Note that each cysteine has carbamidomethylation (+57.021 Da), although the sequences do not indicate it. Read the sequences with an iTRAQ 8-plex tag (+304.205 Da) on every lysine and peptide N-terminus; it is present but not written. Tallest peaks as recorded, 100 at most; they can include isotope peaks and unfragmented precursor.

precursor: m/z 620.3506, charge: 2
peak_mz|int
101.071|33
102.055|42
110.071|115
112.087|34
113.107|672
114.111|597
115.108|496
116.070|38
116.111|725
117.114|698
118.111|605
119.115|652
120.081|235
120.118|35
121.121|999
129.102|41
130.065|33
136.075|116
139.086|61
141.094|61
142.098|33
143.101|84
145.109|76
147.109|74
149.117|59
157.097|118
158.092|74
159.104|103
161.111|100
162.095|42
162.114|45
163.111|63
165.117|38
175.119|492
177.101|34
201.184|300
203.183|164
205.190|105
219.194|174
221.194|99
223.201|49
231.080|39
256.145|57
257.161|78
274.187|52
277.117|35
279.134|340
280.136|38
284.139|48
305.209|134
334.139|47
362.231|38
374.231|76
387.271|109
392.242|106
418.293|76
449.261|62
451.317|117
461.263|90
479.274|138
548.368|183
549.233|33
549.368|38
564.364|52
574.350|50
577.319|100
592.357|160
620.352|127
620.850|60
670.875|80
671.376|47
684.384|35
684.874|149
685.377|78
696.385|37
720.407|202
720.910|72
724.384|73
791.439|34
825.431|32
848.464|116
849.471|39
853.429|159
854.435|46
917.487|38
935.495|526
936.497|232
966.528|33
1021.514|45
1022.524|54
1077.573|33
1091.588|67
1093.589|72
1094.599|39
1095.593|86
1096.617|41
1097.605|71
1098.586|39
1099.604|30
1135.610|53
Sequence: SGAGFELVR
Reliability: 0.99
Calculated mass: 1238.6926 Da
Precursor mass error: -4.8 ppm
Matched intensity: 55%
Bond coverage: 8 of 8
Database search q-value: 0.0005
From protein: Dihydropteridine reductase (PHATR_21181, B5Y453)
Protein's organism: Phaeodactylum tricornutum
Residues whose order the peaks leave open: none
Annotation: immonium E (102.055), immonium R-NH3 (112.087), reporter (113.107), reporter (114.111), reporter (115.108), reporter (116.111), reporter (117.114), reporter (118.111), reporter (119.115), reporter (120.118), reporter (121.121), y1-NH3 (158.092), y1 (175.119), y2-NH3 (257.161), y2 (274.187), internal-GFE (334.139), y3 (387.271), b1 (392.242), b2 (449.261), b4 (577.319), prec²⁺ (620.352), prec²⁺+i (620.850), y6 (720.407), b5 (724.384), y7 (791.439), y8 (848.464), y8+i (849.471), b6 (853.429), b6+i (854.435), b7 (966.528)

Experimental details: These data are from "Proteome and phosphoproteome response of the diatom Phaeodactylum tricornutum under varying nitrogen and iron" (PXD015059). Taxonomy: Phaeodactylum tricornutum. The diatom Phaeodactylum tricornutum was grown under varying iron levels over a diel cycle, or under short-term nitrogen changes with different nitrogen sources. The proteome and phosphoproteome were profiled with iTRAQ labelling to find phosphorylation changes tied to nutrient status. Sample details: material: cells. The protease used was trypsin. Measurements were performed with LTQ Orbitrap Velos as the instrument.